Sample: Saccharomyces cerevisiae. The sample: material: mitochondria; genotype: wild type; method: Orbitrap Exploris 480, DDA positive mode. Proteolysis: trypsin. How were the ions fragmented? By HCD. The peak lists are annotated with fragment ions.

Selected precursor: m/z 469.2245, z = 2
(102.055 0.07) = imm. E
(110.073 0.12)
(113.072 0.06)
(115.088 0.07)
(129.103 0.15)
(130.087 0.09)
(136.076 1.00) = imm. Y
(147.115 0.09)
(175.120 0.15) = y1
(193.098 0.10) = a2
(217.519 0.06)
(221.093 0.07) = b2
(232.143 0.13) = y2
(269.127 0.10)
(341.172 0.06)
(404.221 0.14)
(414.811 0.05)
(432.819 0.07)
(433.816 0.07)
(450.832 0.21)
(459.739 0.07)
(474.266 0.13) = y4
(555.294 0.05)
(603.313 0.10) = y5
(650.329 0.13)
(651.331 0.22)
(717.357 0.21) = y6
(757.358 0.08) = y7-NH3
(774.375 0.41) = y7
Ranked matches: {"YGNELEGR": "very strong, 99%"}
PTMs: none
Intensity explained: 58%
Taxon: Saccharomyces cerevisiae
Observed mass: 936.434 Da